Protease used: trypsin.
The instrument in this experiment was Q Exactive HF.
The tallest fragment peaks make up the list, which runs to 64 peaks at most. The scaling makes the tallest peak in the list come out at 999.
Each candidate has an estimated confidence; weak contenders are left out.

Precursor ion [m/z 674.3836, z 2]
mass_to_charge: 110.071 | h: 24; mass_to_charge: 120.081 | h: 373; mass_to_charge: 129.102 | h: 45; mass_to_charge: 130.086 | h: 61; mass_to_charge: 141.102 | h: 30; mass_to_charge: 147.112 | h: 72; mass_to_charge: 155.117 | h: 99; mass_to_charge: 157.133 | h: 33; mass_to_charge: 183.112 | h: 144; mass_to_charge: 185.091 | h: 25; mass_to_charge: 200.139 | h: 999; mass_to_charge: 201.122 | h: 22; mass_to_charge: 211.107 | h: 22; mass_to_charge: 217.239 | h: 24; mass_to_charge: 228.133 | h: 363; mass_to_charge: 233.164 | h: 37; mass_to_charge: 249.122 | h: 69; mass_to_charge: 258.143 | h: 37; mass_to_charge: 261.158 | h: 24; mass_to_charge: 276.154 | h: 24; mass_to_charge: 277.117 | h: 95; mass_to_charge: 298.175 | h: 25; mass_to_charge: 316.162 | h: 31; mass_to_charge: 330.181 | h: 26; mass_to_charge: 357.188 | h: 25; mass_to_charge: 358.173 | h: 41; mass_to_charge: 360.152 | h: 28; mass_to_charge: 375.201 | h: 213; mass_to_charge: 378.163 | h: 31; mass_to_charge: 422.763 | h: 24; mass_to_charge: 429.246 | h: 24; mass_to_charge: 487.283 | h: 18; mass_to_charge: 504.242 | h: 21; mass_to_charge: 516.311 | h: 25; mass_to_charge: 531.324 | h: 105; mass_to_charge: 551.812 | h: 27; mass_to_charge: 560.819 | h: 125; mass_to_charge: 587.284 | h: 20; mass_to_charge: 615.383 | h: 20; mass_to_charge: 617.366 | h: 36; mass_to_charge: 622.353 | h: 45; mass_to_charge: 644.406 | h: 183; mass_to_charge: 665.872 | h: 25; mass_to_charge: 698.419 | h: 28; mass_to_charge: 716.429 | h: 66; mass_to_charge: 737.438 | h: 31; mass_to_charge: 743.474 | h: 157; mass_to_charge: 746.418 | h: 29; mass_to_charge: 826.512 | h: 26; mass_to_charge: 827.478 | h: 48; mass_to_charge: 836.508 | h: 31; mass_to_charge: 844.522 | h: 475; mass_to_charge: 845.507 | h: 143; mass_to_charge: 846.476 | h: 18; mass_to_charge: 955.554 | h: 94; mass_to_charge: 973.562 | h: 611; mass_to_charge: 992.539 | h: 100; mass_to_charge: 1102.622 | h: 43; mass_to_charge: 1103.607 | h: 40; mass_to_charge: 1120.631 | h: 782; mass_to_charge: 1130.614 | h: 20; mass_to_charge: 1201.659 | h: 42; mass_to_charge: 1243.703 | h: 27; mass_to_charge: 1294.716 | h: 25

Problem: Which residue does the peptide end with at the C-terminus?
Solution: Lysine, i.e. K.

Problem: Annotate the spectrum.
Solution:
imm. F 120.08
y1-H2O 129.10
y1-NH3 130.09
y1 147.11
int TV-H2O 183.11
a2 200.14
int TV 201.12
b2-NH3 211.11
b2 228.13
int LF-CO 233.16
int FE-CO 249.12
y2-H2O 258.14
int LF 261.16
y2 276.15
int FE 277.12
b3-H2O 357.19
b3-NH3 358.17
int FET-H2O 360.15
b3 375.20
int FET 378.16
y7++ 422.76
b4 504.24
y4 531.32
y9-H2O++ 551.81
y9++ 560.82
b5-H2O 587.28
y10++ 617.37
y5 644.41
p-NH3++ 665.87
y6 743.47
y7-H2O 826.51
y7 844.52
y9-H2O 1102.62
y9-NH3 1103.61
y9 1120.63
b10 1201.66

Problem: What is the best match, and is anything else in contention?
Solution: NLFETVIRVEK
Assignment confidence: almost certain, 99%

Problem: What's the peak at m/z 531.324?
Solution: m/z 531.324 is assigned as y4, that is, the last 4 residues (RVEK), charge 1+.

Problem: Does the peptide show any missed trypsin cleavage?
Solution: Yes, 1; the enzyme did not cut after R8.

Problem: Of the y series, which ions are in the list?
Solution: y1, y2, y4, y5, y6, y7, y9 and y10.